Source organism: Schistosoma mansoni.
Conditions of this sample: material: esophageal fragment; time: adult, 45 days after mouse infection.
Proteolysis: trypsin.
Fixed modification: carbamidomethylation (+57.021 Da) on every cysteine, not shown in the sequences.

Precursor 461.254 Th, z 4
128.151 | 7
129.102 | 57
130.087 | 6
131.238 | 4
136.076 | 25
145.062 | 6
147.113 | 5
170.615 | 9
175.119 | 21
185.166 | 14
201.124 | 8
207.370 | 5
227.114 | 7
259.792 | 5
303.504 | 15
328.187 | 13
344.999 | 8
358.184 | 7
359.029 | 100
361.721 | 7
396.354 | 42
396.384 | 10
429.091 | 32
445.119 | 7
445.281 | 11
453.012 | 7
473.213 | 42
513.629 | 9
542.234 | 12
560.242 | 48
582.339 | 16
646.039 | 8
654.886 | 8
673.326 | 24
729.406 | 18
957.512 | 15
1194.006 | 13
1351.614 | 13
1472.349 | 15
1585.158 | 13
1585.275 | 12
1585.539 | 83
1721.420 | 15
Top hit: SRNDSIIVDLFHGQLK (0.99)
Elemental formula: C81H132N24O25
Calculated mass: 1840.9795 Da
Explained intensity: 35%
Bond coverage: 9 of 15
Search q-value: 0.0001
From protein: Ubiquitin carboxyl-terminal hydrolase (A0A3Q0KLB4)
Residues: 399-414
Taxon: Schistosoma mansoni
Order not fixed by the main ion series: S1-N3, I7-V8, D9-L10, G13-L15
Peaks accounted for: 129.102 is y1-H2O; 130.087 is y1-NH3; 147.113 is y1; 227.114 is b2-NH3; 328.187 is IVD internal; 358.184 is b3; 445.281 is y4; 473.213 is b4; 542.234 is b5-H2O; 560.242 is b5; 582.339 is y5; 673.326 is b6; 729.406 is y6; 957.512 is y8